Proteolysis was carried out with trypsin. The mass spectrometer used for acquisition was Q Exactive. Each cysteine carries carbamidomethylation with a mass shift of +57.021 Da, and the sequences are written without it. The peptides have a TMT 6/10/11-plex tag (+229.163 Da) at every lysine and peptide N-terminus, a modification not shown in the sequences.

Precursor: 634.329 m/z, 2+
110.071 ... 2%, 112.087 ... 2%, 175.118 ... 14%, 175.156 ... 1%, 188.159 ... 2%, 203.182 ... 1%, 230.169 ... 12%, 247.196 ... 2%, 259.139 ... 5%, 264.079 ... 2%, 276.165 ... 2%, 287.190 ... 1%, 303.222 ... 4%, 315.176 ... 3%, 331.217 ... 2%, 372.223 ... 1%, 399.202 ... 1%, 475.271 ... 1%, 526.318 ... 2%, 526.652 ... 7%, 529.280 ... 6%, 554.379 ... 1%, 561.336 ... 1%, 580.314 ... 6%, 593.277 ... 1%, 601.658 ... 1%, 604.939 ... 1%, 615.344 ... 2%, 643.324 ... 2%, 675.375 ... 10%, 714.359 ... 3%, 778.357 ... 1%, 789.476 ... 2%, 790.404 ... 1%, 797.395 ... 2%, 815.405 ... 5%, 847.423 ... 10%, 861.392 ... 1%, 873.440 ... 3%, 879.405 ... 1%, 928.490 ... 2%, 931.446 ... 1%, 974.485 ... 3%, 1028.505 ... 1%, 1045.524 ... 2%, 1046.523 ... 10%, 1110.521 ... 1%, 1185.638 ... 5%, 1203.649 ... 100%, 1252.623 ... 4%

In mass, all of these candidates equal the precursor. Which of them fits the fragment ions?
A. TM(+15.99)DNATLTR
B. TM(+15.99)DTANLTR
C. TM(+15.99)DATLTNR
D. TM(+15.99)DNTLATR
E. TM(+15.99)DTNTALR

A; TM(+15.99)DNATLTR.

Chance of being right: 0.99
Ions assigned:
175.118	y1
230.169	intact tag
675.375	y6
529.280	b3-64
815.405	b6-64
259.139	y2-17
303.222	a1
873.440	y8-64
974.485	b7-18
714.359	b5-64
928.490	b7-64
331.217	b1
112.087	imm. R-17
643.324	b4-64
276.165	y2
790.404	y7
861.392	b6-18
879.405	b6
372.223	y3-17
561.336	y5
593.277	b3
778.357	b5